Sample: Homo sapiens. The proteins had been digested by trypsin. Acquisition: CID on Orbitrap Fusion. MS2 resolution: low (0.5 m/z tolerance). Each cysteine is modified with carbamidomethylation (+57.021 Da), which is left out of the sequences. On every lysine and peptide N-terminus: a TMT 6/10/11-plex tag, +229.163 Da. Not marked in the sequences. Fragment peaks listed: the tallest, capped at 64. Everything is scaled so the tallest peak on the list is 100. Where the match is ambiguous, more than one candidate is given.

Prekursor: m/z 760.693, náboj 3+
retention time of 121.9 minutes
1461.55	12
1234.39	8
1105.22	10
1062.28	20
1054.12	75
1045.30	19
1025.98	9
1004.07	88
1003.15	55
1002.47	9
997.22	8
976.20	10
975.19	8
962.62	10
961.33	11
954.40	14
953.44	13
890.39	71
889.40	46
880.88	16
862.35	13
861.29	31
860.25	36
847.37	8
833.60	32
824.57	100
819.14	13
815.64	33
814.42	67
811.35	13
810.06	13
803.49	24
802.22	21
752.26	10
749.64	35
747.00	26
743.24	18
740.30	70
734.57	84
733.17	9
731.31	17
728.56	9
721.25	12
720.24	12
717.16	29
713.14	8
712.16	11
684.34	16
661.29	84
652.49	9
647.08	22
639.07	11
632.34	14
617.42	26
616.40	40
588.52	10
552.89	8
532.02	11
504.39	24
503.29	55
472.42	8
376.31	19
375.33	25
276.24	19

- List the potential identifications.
  ELCEVDEDGDSWLQVTR
Estimated confidence: 99%

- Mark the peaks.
  276.24	y(2)
375.33	y(3)
503.29	y(4)
616.40	y(5)
802.22	y(6)
889.40	y(7)
588.52	y(10)++
824.57	y(14)++
961.33	y(16)++
632.34	b(3)
860.25	b(5)
975.19	b(6)
552.89	b(7)++
639.07	b(9)++
740.30	b(11)++
953.44	b(14)++
1003.15	b(15)++
743.24	b(4)-H2O
504.39	y(4) isotope